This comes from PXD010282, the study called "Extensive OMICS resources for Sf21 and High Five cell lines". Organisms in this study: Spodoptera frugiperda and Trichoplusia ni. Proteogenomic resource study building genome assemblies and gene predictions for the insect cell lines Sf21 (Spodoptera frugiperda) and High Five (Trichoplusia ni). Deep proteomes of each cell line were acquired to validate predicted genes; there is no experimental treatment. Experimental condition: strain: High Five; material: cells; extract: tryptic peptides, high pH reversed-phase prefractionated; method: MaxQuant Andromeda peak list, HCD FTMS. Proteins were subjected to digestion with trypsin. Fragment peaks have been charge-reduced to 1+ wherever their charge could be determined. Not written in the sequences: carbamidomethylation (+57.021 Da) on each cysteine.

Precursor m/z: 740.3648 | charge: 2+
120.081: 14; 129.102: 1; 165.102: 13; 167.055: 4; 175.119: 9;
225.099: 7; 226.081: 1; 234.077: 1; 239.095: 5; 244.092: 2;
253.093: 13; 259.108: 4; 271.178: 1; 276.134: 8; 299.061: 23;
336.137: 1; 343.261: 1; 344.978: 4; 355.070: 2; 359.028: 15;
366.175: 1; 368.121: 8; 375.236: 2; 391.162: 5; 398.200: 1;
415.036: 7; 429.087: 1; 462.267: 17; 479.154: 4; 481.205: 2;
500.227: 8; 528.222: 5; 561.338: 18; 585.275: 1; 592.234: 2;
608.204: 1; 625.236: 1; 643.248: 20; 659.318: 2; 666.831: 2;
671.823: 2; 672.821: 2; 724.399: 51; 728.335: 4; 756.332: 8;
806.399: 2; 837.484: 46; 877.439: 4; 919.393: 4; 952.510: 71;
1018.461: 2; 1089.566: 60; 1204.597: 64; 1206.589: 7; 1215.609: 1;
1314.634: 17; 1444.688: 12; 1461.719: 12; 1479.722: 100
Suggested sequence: FQDHDIYVSSIR [0.99]
Modified residues: none
Molecular formula: C66H98N18O21
Monoisotopic mass: 1478.7154 Da
Intensity explained: 81%
Bond coverage: 10 of 11
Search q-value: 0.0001
Residues the ladder does not order: S10-I11
Assignments:
- F immonium, 120.081
- y1, 175.119
- internal DH-CO, 225.099
- internal QD, 244.092
- internal DH, 253.093
- b2-NH3, 259.108
- y2-NH3, 271.178
- b2, 276.134
- internal HDI, 366.175
- internal DHD, 368.121
- y3, 375.236
- b3, 391.162
- y4, 462.267
- internal DHDI, 481.205
- a4, 500.227
- b4, 528.222
- y5, 561.338
- b5-H2O, 625.236
- b5, 643.248
- y11++, 666.831
- y6, 724.399
- a6, 728.335
- b6, 756.332
- y7, 837.484
- b7, 919.393
- y8, 952.510
- b8, 1018.461
- y9, 1089.566
- y10, 1204.597
- y11-H2O, 1314.634
- parent, 1479.722